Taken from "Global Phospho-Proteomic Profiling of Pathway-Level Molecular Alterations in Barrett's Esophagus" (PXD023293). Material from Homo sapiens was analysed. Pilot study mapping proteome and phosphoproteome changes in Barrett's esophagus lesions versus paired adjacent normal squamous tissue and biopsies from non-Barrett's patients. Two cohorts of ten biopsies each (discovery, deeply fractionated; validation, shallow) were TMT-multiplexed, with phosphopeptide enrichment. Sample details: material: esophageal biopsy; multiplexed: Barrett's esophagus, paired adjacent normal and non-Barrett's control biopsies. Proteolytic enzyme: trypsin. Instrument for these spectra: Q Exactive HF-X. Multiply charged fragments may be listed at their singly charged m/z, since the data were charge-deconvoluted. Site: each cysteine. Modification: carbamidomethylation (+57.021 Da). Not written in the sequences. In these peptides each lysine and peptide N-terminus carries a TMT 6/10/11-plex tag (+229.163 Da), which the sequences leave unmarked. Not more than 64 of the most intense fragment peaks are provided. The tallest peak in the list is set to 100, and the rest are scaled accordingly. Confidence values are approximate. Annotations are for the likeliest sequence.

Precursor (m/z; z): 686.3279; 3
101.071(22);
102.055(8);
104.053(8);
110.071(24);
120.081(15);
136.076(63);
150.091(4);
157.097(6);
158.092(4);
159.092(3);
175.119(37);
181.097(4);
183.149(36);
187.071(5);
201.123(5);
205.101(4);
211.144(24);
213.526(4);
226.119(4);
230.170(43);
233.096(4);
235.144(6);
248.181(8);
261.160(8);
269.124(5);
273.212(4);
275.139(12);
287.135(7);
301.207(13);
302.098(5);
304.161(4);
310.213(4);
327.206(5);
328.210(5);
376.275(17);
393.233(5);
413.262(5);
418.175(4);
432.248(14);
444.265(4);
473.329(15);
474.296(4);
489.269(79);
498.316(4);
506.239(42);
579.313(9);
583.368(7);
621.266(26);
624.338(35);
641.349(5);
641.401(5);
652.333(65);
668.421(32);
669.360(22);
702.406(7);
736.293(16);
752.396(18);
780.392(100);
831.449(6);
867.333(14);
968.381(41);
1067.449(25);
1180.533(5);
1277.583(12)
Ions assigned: 780.392 [b5], 489.269 [b3], 652.333 [b4], 136.076 [Y immonium], 230.170 [cleaved tag], 506.239 [y4], 968.381 [y8], 175.119 [y1], 183.149 [internal PL-CO], 624.338 [a4], 621.266 [y5], 1067.449 [y9], 211.144 [internal PL], 101.071 [Q immonium], 752.396 [a5], 736.293 [y6], 867.333 [y7], 432.248 [b2], 301.207 [b1], 1277.583 [y11], 104.053 [M immonium], 102.055 [E immonium], 287.135 [y2-NH3], 302.098 [internal DDA], 201.123 [internal VT], 1180.533 [y10], 187.071 [internal DA], 205.101 [internal TM-CO], 273.212 [a1], 226.119 [internal QP], 233.096 [internal TM], 418.175 [y3-NH3], 310.213 [internal PLV], 304.161 [y2], 158.092 [y1-NH3]
Assignment: AMGYQPLVTMDDAMER
ID confidence: 99%
Modifications: only the fixed ones; Calculated monoisotopic mass: 2055.9631 Da; Explained intensity: 76%; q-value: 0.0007; Organism: Homo sapiens; Order not shown by the fragments: A13-M14